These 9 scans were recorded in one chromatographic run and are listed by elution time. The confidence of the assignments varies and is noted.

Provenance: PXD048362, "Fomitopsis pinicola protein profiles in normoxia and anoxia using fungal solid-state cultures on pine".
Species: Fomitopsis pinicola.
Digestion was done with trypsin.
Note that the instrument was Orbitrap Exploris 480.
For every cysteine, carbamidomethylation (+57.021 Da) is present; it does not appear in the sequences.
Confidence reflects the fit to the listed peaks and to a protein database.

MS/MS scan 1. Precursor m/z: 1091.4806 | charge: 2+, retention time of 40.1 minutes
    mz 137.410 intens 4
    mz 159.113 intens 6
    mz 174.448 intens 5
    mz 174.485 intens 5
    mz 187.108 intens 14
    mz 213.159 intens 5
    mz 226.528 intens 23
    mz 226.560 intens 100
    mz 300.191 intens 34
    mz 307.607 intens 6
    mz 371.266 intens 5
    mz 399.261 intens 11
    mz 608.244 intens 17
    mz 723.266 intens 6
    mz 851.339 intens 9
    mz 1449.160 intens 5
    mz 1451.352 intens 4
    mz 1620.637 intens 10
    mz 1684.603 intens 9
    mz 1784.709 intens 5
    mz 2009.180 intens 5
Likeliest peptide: SVLVVGSDAGNNAM(ox)GAN(deam)GCTDR
Estimated probability: 90%
Modifications: oxidation on M14 and deamidation on N17
Source protein: beta-glucosidase (FOMPIDRAFT_1131187, S8DS52)
Protein positions: 584-605
Identified fragments: b3 = 300.191, y5 = 608.244, b2 = 187.108, b4 = 399.261, y17 = 1684.603, y8 = 851.339, y6 = 723.266, a2 = 159.113, a4 = 371.266

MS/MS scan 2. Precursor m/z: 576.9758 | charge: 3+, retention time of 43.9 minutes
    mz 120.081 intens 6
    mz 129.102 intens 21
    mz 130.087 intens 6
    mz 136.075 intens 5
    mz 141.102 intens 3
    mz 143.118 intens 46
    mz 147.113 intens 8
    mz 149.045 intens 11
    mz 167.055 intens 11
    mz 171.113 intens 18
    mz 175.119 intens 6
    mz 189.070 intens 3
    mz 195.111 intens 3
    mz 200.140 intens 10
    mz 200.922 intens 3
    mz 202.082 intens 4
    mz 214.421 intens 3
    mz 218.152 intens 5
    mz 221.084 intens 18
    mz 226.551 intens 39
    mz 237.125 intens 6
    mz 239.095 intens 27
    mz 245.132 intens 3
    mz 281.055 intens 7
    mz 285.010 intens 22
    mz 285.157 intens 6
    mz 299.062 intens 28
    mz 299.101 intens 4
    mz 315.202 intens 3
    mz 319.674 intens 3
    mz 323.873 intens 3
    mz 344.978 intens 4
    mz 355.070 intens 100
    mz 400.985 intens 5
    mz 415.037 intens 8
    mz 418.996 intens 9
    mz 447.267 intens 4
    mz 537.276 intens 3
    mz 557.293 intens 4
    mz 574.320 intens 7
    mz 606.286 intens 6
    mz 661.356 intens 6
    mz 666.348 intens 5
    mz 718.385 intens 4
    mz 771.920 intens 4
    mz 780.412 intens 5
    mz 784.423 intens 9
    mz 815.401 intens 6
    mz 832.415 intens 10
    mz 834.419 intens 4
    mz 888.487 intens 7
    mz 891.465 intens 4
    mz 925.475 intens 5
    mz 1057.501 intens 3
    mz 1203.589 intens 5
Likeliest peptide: AVNIKEELGNSGADLAK
Estimated probability: 99%
Modifications: none
Identified fragments: a2 = 143.118, y1-H2O = 129.102, b2 = 171.113, y9 = 832.415, y2-H2O = 200.140, b7 = 784.423, y1 = 147.113, y6 = 574.320, y9-NH3 = 815.401, b3 = 285.157, y1-NH3 = 130.087, y7 = 661.356, y12 = 1203.589, y2 = 218.152, y13(2+) = 666.348, y6-NH3 = 557.293, y11-NH3 = 1057.501, b6-NH3(2+) = 319.674

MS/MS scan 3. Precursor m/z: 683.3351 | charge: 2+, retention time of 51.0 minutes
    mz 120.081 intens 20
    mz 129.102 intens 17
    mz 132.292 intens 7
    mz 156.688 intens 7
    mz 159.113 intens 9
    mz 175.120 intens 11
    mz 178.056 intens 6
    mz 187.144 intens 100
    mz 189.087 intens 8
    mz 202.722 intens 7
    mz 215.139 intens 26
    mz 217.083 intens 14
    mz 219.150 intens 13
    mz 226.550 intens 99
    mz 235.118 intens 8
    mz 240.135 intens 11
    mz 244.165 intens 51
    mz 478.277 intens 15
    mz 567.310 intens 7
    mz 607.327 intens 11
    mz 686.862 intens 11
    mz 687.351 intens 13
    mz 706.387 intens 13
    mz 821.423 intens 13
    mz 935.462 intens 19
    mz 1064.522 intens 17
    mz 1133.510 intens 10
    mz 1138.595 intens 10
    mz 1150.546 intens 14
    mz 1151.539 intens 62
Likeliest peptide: TLSENDVQ(deam)FGVR
Estimated probability: 99%
Modifications: deamidation on Q8
Source protein: FAD-binding PCMH-type domain-containing protein (FOMPIDRAFT_83615, S8E0Q3)
Protein positions: 83-94
Identified fragments: a2 = 187.144, y10 = 1151.539, b2 = 215.139, imm F = 120.081, y8 = 935.462, y9 = 1064.522, y4 = 478.277, int(SE) = 217.083, y6 = 706.387, y7 = 821.423, y5 = 607.327, y1 = 175.120, y10-H2O = 1133.510, int(SE-CO) = 189.087

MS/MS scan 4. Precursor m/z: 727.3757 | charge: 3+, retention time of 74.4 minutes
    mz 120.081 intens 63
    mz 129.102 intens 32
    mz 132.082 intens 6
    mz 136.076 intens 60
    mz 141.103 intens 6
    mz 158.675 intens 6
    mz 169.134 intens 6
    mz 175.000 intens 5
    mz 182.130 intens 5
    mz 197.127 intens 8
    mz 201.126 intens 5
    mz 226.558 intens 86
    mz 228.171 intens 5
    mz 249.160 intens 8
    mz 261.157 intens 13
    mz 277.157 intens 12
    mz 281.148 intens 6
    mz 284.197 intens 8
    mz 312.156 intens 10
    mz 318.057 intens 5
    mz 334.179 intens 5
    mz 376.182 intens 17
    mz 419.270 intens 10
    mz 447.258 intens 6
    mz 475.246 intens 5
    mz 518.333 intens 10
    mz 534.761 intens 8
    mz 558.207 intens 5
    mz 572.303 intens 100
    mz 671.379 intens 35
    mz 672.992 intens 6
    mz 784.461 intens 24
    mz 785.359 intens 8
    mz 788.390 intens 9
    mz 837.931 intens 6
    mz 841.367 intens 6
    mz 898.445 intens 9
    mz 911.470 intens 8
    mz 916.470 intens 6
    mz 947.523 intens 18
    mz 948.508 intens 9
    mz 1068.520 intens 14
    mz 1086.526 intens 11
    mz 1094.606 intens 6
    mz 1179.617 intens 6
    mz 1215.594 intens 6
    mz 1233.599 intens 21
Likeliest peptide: KVPESDEITSFYLVPVDGGK
Estimated probability: 99%
Modifications: none
Source protein: nitric oxide dioxygenase (FOMPIDRAFT_1133164, S8DUY9)
Protein positions: 159-178
Identified fragments: y6 = 572.303, imm F = 120.081, imm Y = 136.076, y7 = 671.379, y1-H2O = 129.102, y8 = 784.461, b11 = 1233.599, y9 = 947.523, y4 = 376.182, b10-H2O = 1068.520, y3 = 261.157, int(YL) = 277.157, b10 = 1086.526, int(PVD) = 312.156, b8 = 898.445, b7 = 785.359, b10-H2O(2+) = 534.761, int(VP) = 197.127, int(YL-CO) = 249.160, b11-H2O = 1215.594, int(VP-CO) = 169.134, y10 = 1094.606, int(PESDE) = 558.207, y5 = 475.246, b2 = 228.171

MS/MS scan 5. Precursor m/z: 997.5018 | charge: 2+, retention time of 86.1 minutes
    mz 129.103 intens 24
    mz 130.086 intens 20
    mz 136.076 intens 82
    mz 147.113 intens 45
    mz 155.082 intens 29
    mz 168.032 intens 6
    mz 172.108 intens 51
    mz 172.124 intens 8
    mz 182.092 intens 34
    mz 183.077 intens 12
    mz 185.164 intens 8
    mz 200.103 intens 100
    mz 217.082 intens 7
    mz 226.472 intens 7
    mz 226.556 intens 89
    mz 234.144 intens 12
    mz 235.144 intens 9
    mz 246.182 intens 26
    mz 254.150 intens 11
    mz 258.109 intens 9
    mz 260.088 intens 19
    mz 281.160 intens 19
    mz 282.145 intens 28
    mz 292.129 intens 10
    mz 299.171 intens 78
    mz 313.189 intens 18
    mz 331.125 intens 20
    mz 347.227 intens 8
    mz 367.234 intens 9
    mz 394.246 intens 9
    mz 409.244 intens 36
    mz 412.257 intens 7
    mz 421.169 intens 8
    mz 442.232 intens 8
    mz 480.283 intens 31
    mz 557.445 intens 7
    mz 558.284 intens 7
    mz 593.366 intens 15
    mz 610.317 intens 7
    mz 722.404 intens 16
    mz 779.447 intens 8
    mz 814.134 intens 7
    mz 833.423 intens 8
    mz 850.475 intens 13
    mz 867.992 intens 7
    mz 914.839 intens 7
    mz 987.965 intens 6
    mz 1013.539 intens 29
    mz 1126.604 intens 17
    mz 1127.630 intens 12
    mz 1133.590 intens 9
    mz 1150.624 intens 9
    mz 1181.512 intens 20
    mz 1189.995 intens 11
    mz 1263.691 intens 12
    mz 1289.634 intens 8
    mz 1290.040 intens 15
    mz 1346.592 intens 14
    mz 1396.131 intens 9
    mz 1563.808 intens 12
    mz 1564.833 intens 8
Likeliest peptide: SGDAVNWLQDKFGLDLSK picked at isotope +1
Estimated probability: 80%
Identified fragments: y1 = 147.113, y1-H2O = 129.103, y1-NH3 = 130.086, b4 = 331.125, b3 = 260.088, y2 = 234.144, y11 = 1263.691, y13 = 1563.808, y10 = 1150.624, y10-NH3 = 1133.590, y3 = 347.227

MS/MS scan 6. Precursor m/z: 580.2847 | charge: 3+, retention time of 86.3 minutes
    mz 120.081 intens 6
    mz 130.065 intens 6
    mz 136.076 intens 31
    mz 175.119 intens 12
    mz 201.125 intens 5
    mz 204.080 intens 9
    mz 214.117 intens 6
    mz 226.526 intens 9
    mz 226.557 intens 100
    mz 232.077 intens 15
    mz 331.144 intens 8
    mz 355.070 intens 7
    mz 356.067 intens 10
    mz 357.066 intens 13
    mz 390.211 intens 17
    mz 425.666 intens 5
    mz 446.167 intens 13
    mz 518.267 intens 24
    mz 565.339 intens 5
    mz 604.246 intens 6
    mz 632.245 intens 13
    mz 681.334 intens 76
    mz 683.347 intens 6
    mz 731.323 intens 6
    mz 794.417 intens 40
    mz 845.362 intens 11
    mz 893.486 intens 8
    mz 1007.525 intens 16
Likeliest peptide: CAVDWVNVLYQSGAR picked at isotope +1
Estimated probability: 99%
Modifications: only the fixed ones
Source protein: Carbohydrate esterase family 16 protein (FOMPIDRAFT_58292, S8DSM8)
Protein positions: 146-160
Identified fragments: y6 = 681.334, y7 = 794.417, imm Y = 136.076, y5 = 518.267, y4 = 390.211, y9 = 1007.525, b2 = 232.077, b4 = 446.167, b5 = 632.245, y1 = 175.119, b7 = 845.362, a2 = 204.080, b3 = 331.144, y8 = 893.486, int(VN) = 214.117, b6 = 731.323

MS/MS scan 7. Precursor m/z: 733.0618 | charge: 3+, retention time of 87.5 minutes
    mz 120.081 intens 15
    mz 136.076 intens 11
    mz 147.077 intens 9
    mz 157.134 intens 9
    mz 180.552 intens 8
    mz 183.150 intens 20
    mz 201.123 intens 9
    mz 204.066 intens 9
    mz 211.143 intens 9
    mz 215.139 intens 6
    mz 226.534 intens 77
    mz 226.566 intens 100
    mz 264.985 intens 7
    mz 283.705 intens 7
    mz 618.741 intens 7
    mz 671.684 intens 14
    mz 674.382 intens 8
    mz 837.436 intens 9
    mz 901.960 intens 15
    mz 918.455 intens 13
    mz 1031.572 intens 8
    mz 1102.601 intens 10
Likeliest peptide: ALPIEEELSLAIEN(deam)GKINSR
Estimated probability: 85%
Modifications: deamidation on N14
Source protein: Elongation factor 2 (FOMPIDRAFT_1023239, S8E972)
Protein positions: 590-609
Identified fragments: y16(2+) = 901.960, y18(3+) = 671.684, y8 = 918.455, y10 = 1102.601, a2 = 157.134, y15(2+) = 837.436, y6 = 674.382

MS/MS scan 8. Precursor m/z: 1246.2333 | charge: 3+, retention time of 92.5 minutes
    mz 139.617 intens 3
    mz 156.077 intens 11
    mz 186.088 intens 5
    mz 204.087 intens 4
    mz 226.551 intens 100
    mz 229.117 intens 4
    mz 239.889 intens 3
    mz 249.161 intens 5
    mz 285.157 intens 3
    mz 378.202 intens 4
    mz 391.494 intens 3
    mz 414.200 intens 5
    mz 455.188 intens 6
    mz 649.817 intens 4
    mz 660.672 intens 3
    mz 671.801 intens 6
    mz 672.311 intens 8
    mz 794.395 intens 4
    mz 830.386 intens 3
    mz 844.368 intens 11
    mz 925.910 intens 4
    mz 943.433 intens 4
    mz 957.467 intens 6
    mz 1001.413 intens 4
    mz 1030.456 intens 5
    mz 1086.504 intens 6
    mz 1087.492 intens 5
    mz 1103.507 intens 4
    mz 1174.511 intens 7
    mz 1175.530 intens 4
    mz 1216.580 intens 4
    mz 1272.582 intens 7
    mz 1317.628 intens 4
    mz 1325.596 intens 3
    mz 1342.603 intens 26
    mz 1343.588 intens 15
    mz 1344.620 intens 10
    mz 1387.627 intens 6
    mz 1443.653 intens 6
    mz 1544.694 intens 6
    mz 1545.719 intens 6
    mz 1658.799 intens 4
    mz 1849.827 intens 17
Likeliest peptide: YITINDGTVTWEDDPNNEITTPASGSVTQADSWH picked at isotope +2
Estimated probability: 90%
Modifications: none
Source protein: Glucoamylase (FOMPIDRAFT_154119, S8DWK5)
Protein positions: 537-570
Identified fragments: y13 = 1342.603, y7 = 844.368, y1 = 156.077, y11 = 1174.511, y15 = 1544.694, int(PNNE) = 455.188, y14 = 1443.653, y13(2+) = 671.801, a2 = 249.161, y10 = 1087.492, y9 = 1030.456, b3 = 378.202, y8 = 943.433, y13-NH3 = 1325.596

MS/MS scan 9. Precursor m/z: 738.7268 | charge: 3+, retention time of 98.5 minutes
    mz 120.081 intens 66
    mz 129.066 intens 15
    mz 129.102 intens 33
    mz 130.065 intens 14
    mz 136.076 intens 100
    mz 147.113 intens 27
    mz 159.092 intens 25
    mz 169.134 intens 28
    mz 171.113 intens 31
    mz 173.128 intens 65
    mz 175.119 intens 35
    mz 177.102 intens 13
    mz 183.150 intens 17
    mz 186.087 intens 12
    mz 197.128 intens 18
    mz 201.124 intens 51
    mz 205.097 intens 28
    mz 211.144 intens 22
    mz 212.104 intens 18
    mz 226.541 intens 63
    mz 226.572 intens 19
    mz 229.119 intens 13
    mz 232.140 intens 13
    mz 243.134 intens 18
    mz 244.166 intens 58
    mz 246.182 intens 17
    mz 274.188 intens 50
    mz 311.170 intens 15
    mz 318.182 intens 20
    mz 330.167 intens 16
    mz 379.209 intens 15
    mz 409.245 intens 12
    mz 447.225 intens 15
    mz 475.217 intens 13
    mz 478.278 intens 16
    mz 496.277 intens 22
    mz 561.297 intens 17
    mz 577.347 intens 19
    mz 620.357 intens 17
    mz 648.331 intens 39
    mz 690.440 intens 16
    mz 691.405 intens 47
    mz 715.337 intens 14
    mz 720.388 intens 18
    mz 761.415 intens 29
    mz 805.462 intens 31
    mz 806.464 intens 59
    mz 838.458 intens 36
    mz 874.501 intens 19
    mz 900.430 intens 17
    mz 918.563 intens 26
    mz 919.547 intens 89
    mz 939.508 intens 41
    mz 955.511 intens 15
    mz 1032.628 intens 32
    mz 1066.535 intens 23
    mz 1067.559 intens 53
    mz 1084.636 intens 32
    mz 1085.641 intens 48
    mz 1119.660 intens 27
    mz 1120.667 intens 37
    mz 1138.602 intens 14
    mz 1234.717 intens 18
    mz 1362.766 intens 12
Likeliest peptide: GFLEPDGSPNLPLLLSATDVR picked at isotope +3
Estimated probability: 60%
Alternative assignments: GFLEPDGSPN(deam)LPLLLSATDVR picked at isotope +2 (40%)
Deamidation and a 13C precursor both add about 1 Da.
Source protein: Pyridoxamine 5'-phosphate oxidase Alr4036 family FMN-binding domain-containing protein (FOMPIDRAFT_1042770, S8E380)
Protein positions: 46-66
Identified fragments, assuming the first: imm F = 120.081, y2 = 274.188, y10 iso1 = 1085.641, y6 = 648.331, y1 = 175.119, y10 = 1084.636, y7 = 761.415, b2 = 205.097, b3 = 318.182, y8 = 874.501, y5 = 561.297, b4 = 447.225, a2 = 177.102